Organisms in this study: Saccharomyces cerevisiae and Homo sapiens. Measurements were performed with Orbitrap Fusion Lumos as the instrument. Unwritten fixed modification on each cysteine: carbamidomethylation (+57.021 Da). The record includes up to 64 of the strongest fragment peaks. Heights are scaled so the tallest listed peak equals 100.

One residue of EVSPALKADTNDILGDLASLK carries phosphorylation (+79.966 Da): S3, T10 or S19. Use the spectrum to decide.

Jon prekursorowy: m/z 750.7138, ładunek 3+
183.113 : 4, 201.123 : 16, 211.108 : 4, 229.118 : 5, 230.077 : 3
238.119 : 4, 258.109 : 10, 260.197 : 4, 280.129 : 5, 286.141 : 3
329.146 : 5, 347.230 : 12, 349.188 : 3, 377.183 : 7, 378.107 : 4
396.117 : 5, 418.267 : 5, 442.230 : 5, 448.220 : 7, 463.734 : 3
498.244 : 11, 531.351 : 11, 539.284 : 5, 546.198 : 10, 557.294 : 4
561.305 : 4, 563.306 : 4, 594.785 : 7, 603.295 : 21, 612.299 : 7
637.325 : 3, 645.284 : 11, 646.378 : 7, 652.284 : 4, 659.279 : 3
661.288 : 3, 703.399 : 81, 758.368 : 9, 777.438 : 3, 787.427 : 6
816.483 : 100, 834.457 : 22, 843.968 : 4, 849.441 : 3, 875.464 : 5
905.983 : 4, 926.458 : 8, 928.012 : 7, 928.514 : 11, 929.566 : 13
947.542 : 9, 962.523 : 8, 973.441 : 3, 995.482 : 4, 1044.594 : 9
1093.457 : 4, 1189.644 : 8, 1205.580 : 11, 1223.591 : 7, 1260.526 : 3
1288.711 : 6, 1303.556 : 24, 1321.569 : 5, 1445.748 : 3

S3 is the site: EVS(ph)PALKADTNDILGDLASLK. Fits S3, not T10: b3 at 396.117, y15^2 at 787.427 and y18^2 at 928.012. Modification at S3 explains y7 at 703.399, y8 at 816.483 and y9 at 929.566; modification at S19 does not.

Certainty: almost certain
Peak labels: 201.123 is a2, 211.108 is b2-H2O, 229.118 is b2, 230.077 is internal-ND, 260.197 is y2, 286.141 is internal-LGD, 347.230 is y3, 378.107 is b3-H2O, 396.117 is b3, 418.267 is y4, 531.351 is y5, 546.198 is b5-H2O, 612.299 is b12-H3PO4^2, 646.378 is y6, 652.284 is b12-H2O^2, 659.279 is b6-H2O, 661.288 is b12^2, 703.399 is y7, 787.427 is y15^2, 816.483 is y8, 843.968 is y16^2, 928.012 is y18^2, 928.514 is y18^2 iso1, 929.566 is y9, 962.523 is y19-H3PO4^2, 973.441 is b9-H2O, 1044.594 is y10, 1223.591 is b12-H3PO4, 1303.556 is b12-H2O, 1321.569 is b12, 1445.748 is y14